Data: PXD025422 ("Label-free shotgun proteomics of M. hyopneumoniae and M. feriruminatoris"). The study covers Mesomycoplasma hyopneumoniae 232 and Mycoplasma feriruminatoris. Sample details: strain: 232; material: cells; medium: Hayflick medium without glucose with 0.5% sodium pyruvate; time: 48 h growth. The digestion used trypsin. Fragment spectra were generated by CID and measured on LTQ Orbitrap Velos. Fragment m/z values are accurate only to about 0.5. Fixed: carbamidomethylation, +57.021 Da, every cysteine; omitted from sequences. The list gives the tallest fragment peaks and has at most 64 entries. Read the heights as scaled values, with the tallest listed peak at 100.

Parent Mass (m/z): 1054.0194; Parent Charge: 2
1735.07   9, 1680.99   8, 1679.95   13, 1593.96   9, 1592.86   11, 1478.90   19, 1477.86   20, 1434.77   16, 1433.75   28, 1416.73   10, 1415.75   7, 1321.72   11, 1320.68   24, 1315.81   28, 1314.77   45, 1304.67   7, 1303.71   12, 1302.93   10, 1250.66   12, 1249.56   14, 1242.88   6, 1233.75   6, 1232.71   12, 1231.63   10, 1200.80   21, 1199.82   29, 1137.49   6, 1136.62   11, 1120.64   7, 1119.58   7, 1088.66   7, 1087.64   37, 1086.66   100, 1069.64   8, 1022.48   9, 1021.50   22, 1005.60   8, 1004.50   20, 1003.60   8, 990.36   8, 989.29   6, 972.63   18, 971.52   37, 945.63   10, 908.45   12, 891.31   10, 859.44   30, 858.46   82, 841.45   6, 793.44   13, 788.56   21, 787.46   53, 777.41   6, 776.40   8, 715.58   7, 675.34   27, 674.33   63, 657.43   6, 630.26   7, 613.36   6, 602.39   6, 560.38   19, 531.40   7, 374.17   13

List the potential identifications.
#1 ALENSDYDIDLAINWLNK - 99%

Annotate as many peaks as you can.
y3: 374.17
y4: 560.38
y5: 674.33
y6: 787.46
y7: 858.46
y8: 971.52
y9: 1086.66
y10: 1199.82
y11: 1314.77
y12: 1477.86
y13: 1592.86
y14: 1679.95
b6: 630.26
b7: 793.44
b8: 908.45
b9: 1021.50
b10: 1136.62
b11: 1249.56
b12: 1320.68
b13: 1433.75
y5-NH3: 657.43
y7-NH3: 841.45
y9-NH3: 1069.64
b6-NH3: 613.36
b7-NH3: 776.40
b8-NH3: 891.31
b9-NH3: 1004.50
b10-NH3: 1119.58
b11-H2O: 1231.63
b12-NH3: 1303.71
b13-H2O: 1415.75
b13-NH3: 1416.73
a6: 602.39
y5 isotope: 675.34
y6 isotope: 788.56
y7 isotope: 859.44
y8 isotope: 972.63
b9-NH3 isotope: 1005.60
b9 isotope: 1022.48
y9 isotope: 1087.64
b10 isotope: 1137.49
y10 isotope: 1200.80
b11 isotope: 1250.66
b12-NH3 isotope: 1304.67
y11 isotope: 1315.81
b12 isotope: 1321.72
b13 isotope: 1434.77
y12 isotope: 1478.90
y13 isotope: 1593.96
y14 isotope: 1680.99

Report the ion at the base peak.
The identity of the m/z 1086.66 peak is y9: the last 9 residues (DLAINWLNK), charge 1+.